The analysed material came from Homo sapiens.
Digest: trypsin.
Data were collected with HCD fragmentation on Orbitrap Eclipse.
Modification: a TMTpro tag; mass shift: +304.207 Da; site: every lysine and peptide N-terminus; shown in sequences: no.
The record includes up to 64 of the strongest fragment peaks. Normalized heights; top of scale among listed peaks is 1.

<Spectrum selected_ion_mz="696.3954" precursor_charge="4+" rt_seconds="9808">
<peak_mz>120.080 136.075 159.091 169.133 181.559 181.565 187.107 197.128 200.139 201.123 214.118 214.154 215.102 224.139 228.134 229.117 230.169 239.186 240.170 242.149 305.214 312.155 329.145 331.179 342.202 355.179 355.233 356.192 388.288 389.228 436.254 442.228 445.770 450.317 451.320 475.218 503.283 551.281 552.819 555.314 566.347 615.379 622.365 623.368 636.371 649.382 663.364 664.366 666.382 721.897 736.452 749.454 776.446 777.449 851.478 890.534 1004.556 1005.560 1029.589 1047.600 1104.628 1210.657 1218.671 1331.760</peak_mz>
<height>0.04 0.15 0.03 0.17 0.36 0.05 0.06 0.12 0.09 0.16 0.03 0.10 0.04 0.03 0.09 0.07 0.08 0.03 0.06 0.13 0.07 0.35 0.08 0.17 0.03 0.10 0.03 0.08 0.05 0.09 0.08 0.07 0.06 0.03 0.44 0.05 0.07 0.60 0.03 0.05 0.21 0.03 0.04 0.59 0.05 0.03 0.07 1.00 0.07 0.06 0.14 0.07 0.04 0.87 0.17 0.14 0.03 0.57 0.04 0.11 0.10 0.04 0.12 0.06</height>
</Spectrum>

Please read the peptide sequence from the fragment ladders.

The precursor ion (m/z 696.3954, charge 4+) has a neutral mass of 2781.552 Da.

y series from the C-terminal end, starting value H2O + H+ (19.018):
y1 451.320: +432.302 = K(+304.21)
y2 566.347: +115.027 = D
y3 623.368: +57.021 = G
y4 736.452: +113.084 = L/I
y5 851.478: +115.026 = D
y7 1047.600: +196.122 = tentatively P + V, order unknown
y8 1210.657: +163.057 = Y
Whole peptide (MH+) minus the last y ion: 1571.90 = a gap that this step does not resolve

b series, N-terminal residue first, counted from a proton (1.007):
b1 436.254: +435.247 = M with the terminal +304.21
b2 551.281: +115.027 = D
b3 664.366: +113.085 = L/I
b4 777.449: +113.083 = L/I
b5 890.534: +113.085 = L/I
b6 1005.560: +115.026 = D
b7 1104.628: +99.068 = V
b8 1218.671: +114.043 = N
b9 1331.760: +113.089 = L/I

Across the two ladders, b 1331.760 to the complement of y 1210.657: 241.15 = tentatively L/I + Q, order unknown

Combined: MDLLLDVNL[241.15]Y[196.122]DLGDK. These steps give only the mass of each gap. I and L are not distinguished.

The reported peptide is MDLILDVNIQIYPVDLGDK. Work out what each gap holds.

241.15 Da is QI, whose residues add up to 241.143.
196.122 Da is PV, whose residues add up to 196.121.
Total: 2781.548 Da calculated, 2781.552 Da from the precursor.

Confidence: 99%
Assigned peaks: y1 +K 451.320, y2 +D 566.347, y3 +G 623.368, y4 +L 736.452, y5 +D 851.478, y7 +PV 1047.600, y8 +Y 1210.657, b1 +M 436.254, b2 +D 551.281, b3 +L 664.366, b4 +I 777.449, b5 +L 890.534, b6 +D 1005.560, b7 +V 1104.628, b8 +N 1218.671, b9 +I 1331.760, y7-H2O 1029.589, a3 636.371, a4 749.454, internal-PV-CO 169.133, internal-DV-CO 187.107, internal-PV 197.128, internal-NI-CO 200.139, internal-DL-CO 201.123, internal-VN 214.118, internal-IQ-CO 214.154, internal-DV 215.102, internal-NI 228.134, internal-DL 229.117, internal-IQ 242.149, internal-PVD 312.155, internal-DVN 329.145, internal-DLI 342.202, internal-IQI 355.233, internal-NIQ 356.192, internal-LDVN 442.228, internal-YPVD 475.218, Y immonium 136.075, intact tag 305.214